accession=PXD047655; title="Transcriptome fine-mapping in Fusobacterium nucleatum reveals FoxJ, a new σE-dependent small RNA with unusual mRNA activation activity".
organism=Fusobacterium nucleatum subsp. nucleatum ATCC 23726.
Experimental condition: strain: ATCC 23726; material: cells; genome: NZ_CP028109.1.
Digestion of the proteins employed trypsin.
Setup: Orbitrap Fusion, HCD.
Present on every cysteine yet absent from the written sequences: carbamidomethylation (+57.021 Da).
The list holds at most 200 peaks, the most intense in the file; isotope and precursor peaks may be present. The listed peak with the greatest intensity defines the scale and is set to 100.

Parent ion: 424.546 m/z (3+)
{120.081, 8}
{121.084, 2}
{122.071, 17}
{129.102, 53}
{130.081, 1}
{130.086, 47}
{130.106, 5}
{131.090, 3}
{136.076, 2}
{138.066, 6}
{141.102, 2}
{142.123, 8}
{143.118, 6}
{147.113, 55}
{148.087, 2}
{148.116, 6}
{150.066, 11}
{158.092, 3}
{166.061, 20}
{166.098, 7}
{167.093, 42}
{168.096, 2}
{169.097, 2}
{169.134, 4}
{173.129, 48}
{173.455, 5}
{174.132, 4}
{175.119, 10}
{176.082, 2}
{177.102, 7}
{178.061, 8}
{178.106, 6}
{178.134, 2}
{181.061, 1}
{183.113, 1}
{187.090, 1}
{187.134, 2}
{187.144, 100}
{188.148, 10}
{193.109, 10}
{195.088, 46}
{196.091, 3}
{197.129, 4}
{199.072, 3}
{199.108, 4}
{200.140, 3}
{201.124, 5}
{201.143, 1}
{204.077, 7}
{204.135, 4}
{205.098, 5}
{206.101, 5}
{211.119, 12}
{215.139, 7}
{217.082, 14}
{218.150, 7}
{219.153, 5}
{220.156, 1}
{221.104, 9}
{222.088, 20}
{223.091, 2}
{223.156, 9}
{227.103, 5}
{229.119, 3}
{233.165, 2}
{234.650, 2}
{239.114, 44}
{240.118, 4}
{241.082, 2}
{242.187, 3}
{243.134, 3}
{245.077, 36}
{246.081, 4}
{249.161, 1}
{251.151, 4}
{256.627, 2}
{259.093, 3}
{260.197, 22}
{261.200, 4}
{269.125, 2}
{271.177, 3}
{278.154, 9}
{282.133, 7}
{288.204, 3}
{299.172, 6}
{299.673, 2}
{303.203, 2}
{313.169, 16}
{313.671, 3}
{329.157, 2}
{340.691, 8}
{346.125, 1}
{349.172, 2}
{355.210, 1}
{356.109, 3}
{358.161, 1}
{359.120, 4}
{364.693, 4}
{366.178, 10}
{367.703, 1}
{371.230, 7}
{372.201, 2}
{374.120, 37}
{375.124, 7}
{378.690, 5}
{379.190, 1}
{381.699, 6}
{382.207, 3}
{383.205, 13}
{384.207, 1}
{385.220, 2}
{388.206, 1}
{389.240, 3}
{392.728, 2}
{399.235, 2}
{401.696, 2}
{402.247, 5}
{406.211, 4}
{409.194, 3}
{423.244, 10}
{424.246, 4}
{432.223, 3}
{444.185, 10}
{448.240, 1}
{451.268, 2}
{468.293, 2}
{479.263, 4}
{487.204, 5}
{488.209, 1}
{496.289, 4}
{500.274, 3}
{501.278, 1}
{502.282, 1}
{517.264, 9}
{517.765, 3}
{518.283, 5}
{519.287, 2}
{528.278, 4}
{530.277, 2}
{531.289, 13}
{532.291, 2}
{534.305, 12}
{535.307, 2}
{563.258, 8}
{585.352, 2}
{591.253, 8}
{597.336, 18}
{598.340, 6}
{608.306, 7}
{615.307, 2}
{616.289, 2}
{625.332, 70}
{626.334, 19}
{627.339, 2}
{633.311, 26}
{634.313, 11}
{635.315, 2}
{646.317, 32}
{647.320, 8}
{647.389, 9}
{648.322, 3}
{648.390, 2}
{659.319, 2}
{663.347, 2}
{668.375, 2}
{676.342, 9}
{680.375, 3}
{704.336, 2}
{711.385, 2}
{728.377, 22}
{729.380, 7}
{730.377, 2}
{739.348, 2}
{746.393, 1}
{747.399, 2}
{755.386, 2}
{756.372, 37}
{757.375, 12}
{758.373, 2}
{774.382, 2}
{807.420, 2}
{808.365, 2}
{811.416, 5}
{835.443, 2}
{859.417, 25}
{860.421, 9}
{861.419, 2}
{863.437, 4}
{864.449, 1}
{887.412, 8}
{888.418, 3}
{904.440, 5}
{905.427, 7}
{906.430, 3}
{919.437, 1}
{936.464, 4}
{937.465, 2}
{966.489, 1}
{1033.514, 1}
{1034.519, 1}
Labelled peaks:
mz,ion
147.113,y1+
278.154,y2+
409.194,y3+
205.098,y3++
807.420,y6+
936.464,y7+
1033.514,y8+
517.264,y8++
239.114,b2+
367.703,b6++
863.437,b7+
432.223,b7++
563.258,b9++
129.102,y1-H2O+
130.086,y1-NH3+
633.311,y5-H2O+
919.437,y7-NH3+
221.104,b2-H2O+
211.119,a2+
835.443,a7+
130.106,y1-H2O+ isotope
131.090,y1-NH3+ isotope
148.116,y1+ isotope
240.118,b2+ isotope
517.765,y8++ isotope
634.313,y5-H2O+ isotope
635.315,y5-H2O+ 2nd isotope
937.465,y7+ isotope
1034.519,y8+ isotope
Best hit: THPERLEMMK
How sure: high
Chemical formula: C53H90N16O16S2
Calculated mass: 1270.6162 Da
Matched intensity: 21%
Cleavages seen: 7 of 9
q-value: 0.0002
Protein's organism: Fusobacterium nucleatum